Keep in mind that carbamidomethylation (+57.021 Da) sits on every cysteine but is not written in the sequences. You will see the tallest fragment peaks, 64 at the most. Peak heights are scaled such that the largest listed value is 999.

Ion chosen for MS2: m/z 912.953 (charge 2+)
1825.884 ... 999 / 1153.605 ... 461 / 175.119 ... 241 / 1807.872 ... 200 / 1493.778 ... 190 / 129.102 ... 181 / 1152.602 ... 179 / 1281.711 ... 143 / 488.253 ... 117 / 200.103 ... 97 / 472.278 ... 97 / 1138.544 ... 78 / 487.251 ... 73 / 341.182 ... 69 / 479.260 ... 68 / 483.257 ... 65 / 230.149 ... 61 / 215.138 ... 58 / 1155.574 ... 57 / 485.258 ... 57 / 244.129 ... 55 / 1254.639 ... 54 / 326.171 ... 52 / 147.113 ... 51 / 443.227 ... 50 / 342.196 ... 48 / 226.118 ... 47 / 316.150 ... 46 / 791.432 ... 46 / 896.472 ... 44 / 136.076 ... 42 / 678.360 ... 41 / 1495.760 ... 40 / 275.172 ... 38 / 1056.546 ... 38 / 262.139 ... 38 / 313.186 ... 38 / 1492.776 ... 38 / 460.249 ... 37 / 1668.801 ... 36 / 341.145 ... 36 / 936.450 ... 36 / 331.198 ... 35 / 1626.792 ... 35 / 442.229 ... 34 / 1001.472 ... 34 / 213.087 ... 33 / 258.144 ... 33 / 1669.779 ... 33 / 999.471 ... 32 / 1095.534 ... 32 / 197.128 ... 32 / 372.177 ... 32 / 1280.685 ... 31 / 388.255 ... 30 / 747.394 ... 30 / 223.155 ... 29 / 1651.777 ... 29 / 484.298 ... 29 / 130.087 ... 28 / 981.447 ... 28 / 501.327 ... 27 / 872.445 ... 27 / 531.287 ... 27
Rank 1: AQLEEVHEQMEGLRR (highly likely)
Modifications: none
Elemental formula: C75H125N25O26S
Explained intensity: 15%
Bonds covered: 8 of 14
Stretches of unproven order: A1-Q2, H7-E8, Q9-E11, G12-R14
Explained peaks: y1+ = 175.119, b2+ = 200.103, b3+ = 313.186, b4+ = 442.229, y4-NH3+ = 484.298, y4+ = 501.327, y7-NH3+ = 872.445, b8+ = 936.450, y8-NH3+ = 1001.472, y9-NH3+ = 1138.544, y9+ = 1155.574, y10+ = 1254.639
Probably co-isolated: TKTPDKPYTIFAPSTR, 2+, precursor 911.99. Ions: b2+ = 230.149, b3+ = 331.198, y4+ = 460.249, y5+ = 531.287, y6+ = 678.360, y10+ = 1152.602, y13+ = 1492.776

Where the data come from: The sample was taken from Schistosoma mansoni. Experimental condition: material: male posterior third (back end); time: adult, 45 days after mouse infection; sex: male. Proteins were digested with trypsin.